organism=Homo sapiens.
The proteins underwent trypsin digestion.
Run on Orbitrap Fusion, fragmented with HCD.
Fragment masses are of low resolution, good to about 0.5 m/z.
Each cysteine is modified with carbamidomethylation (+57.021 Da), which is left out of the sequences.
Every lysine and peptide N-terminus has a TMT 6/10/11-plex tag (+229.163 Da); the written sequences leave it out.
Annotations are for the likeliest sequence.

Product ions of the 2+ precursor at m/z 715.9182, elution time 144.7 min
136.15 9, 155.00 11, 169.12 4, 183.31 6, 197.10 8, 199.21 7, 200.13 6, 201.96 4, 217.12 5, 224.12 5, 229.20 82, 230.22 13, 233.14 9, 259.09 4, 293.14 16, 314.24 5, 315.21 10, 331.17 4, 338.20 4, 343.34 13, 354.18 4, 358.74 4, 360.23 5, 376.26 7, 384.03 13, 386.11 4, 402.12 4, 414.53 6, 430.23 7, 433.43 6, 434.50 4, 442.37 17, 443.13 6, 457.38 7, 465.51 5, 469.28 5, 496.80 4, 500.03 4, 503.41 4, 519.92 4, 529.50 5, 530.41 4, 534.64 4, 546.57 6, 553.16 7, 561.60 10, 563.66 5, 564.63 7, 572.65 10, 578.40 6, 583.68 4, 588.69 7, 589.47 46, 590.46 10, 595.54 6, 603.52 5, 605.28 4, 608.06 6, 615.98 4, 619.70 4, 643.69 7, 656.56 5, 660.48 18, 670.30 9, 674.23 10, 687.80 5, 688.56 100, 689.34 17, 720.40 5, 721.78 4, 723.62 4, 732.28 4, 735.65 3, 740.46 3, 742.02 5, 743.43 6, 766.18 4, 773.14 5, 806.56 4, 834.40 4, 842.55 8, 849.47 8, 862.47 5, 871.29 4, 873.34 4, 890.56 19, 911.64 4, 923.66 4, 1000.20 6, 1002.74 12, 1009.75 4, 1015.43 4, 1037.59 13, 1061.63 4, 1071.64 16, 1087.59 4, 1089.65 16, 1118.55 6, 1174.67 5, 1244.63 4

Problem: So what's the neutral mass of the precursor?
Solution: The m/z less the proton mass (1.00728), all multiplied by 2, is 1429.822 Da.

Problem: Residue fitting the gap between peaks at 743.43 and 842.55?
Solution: Measured gap 99.12 versus residue mass 99.07: a match to valine (V).

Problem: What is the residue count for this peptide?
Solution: The peptide has 11 residues.

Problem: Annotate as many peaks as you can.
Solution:
ion	m/z
y(2)+	229.20
y(7)+	743.43
y(8)+	842.55
b(1)+	343.34
b(2)+	442.37
b(4)+	688.56
b(7)+	1002.74
b(8)+	1089.65
b(8)-H2O+	1071.64
a(1)+	315.21
a(3)+	561.60
a(4)+	660.48
a(8)+	1061.63
b(3)+ or y(5)+	589.47

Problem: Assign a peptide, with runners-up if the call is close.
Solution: IVFVPGCSIPL
Estimated confidence: highly likely, 90%
Other possibilities: IVFVPCGSIPL, less likely, 5%
These differ by one swap of neighbours.